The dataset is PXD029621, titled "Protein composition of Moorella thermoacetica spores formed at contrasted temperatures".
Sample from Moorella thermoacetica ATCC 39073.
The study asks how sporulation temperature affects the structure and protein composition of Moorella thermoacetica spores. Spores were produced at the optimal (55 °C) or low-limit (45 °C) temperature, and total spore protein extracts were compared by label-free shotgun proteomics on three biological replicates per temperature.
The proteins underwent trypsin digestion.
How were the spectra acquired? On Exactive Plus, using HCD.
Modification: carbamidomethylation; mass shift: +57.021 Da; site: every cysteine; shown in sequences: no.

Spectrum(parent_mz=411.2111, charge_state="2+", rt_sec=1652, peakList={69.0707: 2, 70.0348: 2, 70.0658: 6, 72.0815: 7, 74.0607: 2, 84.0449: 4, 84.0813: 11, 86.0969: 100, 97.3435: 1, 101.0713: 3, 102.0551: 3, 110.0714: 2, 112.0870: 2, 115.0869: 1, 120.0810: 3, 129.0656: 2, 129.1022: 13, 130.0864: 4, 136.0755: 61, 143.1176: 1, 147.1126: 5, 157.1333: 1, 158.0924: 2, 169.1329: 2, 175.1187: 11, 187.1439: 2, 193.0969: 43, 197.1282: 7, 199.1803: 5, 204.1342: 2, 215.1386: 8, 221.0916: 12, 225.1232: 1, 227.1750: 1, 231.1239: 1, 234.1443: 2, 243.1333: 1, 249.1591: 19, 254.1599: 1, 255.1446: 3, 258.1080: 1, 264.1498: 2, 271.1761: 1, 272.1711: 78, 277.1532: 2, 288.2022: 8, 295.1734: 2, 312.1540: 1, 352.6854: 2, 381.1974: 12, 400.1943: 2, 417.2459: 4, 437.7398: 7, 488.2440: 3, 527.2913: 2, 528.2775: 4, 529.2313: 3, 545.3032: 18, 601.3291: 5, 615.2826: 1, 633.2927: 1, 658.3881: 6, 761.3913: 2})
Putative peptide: GYLTDPR (0.95)
Mods: none
Elemental formula: C36H56N10O12
Matched intensity: 70%
Backbone bonds with an ion: 4 of 6
Measured neutral mass: 820.408 Da
Stretches of unproven order: G1-Y2, T4-D5
Fragment assignments:
175.1187	y1
272.1711	y2
488.2440	y4
601.3291	y5
221.0916	b2
158.0924	y1-NH3
254.1599	y2-H2O
255.1446	y2-NH3
193.0969	a2
187.1439	internal LT-CO
197.1282	internal LT-H2O
215.1386	internal LT
249.1591	internal YL-CO
277.1532	internal YL
70.0658	Imm-P
74.0607	Imm-T
86.0969	Imm-L/I
112.0870	Imm-R-NH3
136.0755	Imm-Y